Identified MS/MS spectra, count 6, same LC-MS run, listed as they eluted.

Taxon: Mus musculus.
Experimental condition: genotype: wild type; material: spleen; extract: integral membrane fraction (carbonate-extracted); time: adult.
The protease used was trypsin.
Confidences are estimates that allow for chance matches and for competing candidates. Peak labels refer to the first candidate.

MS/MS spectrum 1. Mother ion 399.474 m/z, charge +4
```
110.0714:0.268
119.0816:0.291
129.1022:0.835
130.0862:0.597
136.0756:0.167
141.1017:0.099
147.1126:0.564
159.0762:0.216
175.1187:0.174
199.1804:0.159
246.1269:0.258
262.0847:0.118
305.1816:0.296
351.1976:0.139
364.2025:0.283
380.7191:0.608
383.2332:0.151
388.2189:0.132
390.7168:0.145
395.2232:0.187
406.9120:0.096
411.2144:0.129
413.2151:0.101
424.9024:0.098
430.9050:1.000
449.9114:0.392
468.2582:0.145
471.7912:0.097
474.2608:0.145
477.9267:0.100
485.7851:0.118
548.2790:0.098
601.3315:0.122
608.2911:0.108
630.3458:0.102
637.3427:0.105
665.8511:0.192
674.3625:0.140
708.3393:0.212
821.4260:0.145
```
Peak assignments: y1-H2O at 129.1022 | y1-NH3 at 130.0862 | y1 at 147.1126 | GT internal at 159.0762 | y3 at 305.1816 | b7-NH3^2 at 380.7191 | b12^3 at 430.9050 | b13^3 at 449.9114 | b9-NH3^2 at 485.7851 | y6 at 608.2911 | b12-NH3^2 at 637.3427 | b13-NH3^2 at 665.8511 | b13^2 at 674.3625
Proposed sequence: RRPGRPGPLSTDGTK, fairly high, 90%
Calculated mass: 1593.8699 Da

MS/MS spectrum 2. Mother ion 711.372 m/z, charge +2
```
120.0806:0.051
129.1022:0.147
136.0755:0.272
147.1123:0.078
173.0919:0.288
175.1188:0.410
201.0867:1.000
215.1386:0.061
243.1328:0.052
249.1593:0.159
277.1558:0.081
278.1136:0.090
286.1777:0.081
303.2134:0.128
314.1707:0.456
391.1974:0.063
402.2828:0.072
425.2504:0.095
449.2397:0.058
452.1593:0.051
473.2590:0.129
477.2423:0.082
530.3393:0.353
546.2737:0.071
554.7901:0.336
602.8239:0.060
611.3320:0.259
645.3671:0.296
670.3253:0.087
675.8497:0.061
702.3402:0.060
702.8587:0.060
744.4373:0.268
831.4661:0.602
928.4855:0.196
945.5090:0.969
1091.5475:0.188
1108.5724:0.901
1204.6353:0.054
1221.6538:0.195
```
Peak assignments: imm. Y at 136.0755 | a2 at 173.0919 | y1 at 175.1188 | b2 at 201.0867 | EI-CO internal at 215.1386 | EI internal at 243.1328 | IY-CO internal at 249.1593 | IY internal at 277.1558 | YN internal at 278.1136 | a3 at 286.1777 | y2 at 303.2134 | b3 at 314.1707 | IYN internal at 391.1974 | y3 at 402.2828 | y8^2 at 473.2590 | y4 at 530.3393 | y9-NH3^2 at 546.2737 | y9^2 at 554.7901 | y10-NH3^2 at 602.8239 | y10^2 at 611.3320 | y5 at 645.3671 | y11^2 at 675.8497 | prec-NH3^2 at 702.8587 | y6 at 744.4373 | y7 at 831.4661 | y8-NH3 at 928.4855 | y8 at 945.5090 | y9-NH3 at 1091.5475 | y9 at 1108.5724 | y10-NH3 at 1204.6353 | y10 at 1221.6538
Proposed sequence: AEIYNSVDQVKR, high, 99%
Calculated mass: 1420.7310 Da

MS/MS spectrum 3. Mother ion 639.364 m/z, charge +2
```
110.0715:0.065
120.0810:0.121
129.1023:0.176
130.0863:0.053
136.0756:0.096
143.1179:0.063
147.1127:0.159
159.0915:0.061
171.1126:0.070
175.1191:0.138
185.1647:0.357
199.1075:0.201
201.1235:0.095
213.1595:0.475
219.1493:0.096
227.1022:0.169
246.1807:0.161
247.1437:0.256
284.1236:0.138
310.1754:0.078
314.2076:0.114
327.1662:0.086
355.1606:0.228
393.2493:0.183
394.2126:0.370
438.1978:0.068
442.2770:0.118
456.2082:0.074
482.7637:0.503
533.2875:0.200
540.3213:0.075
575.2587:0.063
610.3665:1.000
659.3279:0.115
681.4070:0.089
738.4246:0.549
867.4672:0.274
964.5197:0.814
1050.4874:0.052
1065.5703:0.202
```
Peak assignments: GL-CO internal at 143.1179 | GL internal at 171.1126 | y1 at 175.1191 | a2 at 185.1647 | TP internal at 199.1075 | VT internal at 201.1235 | b2 at 213.1595 | PE internal at 227.1022 | PEG internal at 284.1236 | b3 at 314.2076 | PEGA internal at 355.1606 | b4-H2O at 393.2493 | y4 at 442.2770 | y10^2 at 482.7637 | y11^2 at 533.2875 | y6 at 610.3665 | y7 at 681.4070 | y8 at 738.4246 | y9 at 867.4672 | y10 at 964.5197 | y11 at 1065.5703
Proposed sequence: LVTPEGAPAPGLR, high, 99%
Calculated mass: 1276.7139 Da

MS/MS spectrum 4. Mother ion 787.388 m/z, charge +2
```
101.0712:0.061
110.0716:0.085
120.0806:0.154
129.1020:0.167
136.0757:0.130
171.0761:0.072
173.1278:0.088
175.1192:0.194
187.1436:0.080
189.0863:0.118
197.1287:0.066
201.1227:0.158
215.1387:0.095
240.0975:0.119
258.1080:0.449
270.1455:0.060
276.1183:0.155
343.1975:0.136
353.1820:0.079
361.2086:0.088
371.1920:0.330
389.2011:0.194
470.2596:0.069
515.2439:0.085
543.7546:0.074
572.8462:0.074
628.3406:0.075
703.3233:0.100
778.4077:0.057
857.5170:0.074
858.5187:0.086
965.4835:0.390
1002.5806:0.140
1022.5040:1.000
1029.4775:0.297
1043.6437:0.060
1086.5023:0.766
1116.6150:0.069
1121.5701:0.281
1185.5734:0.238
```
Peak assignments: imm. Q at 101.0712 | imm. F at 120.0806 | b2-H2O at 171.0761 | SL-CO internal at 173.1278 | y1 at 175.1192 | b2 at 189.0863 | SL internal at 201.1227 | b3-H2O at 258.1080 | b3 at 276.1183 | a4 at 361.2086 | b4-H2O at 371.1920 | b4 at 389.2011 | b5-H2O at 470.2596 | y8^2 at 515.2439 | y9^2 at 543.7546 | y5 at 703.3233 | y8-CH4SO at 965.4835 | y9-CH4SO at 1022.5040 | y8 at 1029.4775 | y9 at 1086.5023 | y10-CH4SO at 1121.5701 | y10 at 1185.5734
Proposed sequence: TSSLVGPTQSFFM(+15.99)R, high, 99%
Calculated mass: 1572.7606 Da

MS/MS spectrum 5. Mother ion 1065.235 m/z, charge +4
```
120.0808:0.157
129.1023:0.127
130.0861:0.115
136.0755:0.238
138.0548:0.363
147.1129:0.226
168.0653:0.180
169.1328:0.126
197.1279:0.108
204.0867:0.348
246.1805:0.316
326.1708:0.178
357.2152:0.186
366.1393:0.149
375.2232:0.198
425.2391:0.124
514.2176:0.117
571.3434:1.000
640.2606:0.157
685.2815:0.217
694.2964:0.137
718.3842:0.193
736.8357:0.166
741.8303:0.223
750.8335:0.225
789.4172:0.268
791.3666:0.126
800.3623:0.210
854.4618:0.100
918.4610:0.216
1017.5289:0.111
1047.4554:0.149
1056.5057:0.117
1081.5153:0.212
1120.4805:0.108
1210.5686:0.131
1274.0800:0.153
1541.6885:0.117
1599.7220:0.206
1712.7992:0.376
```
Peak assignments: imm. F at 120.0808 | y1-H2O at 129.1023 | y1-NH3 at 130.0861 | imm. Y at 136.0755 | y1 at 147.1129 | PV-CO internal at 169.1328 | PV internal at 197.1279 | y2 at 246.1805 | PVE internal at 326.1708 | y3-H2O at 357.2152 | y3 at 375.2232 | PVEV internal at 425.2391 | PEGTE internal at 514.2176 | y5 at 571.3434 | b13-H2O^2 at 685.2815 | b13^2 at 694.2964 | y6 at 718.3842 | b14-H2O^2 at 741.8303 | b14^2 at 750.8335 | y7 at 789.4172 | b15-H2O^2 at 791.3666 | b15^2 at 800.3623 | y8-CH4SO at 854.4618 | y8 at 918.4610 | y9-CH4SO at 1017.5289 | y9 at 1081.5153 | y10 at 1210.5686 | y13 at 1541.6885 | b15 at 1599.7220 | b16 at 1712.7992
Proposed sequence: AAGTEC(+57.02)LQASHC(+57.02)TLVLPEGTEGSFSIDSEEYEAM(+15.99)PVEVK, fairly high, 90%
Calculated mass: 4256.9076 Da

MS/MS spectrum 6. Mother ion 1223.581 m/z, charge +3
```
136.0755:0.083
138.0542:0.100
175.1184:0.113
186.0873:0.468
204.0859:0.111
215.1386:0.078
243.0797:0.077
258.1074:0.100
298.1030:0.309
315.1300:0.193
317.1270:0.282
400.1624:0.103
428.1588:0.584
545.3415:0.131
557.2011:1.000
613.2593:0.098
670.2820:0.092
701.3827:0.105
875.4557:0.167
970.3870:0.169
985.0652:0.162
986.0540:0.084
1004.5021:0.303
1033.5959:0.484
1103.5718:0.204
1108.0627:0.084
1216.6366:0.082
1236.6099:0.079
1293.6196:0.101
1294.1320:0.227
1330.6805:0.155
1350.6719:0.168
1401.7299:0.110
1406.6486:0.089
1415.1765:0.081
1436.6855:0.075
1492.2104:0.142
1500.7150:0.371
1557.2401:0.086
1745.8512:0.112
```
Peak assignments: y1 at 175.1184 | GQ internal at 186.0873 | b2 at 243.0797 | QE internal at 258.1074 | GQE internal at 315.1300 | MGQ internal at 317.1270 | a4 at 400.1624 | b4 at 428.1588 | y4 at 545.3415 | b5 at 557.2011 | b6 at 670.2820 | y12^2 at 701.3827 | y7 at 875.4557 | b9 at 970.3870 | y8 at 1004.5021 | y9 at 1103.5718 | y10 at 1216.6366 | y22^2 at 1293.6196 | y22^2 13C at 1294.1320 | y11 at 1330.6805 | y12 at 1401.7299
Proposed sequence: (-17.03)-QMGQEIGNELDEQNEIIDDLANLVENTDEKLR, fairly high, 90%
Calculated mass: 3667.7159 Da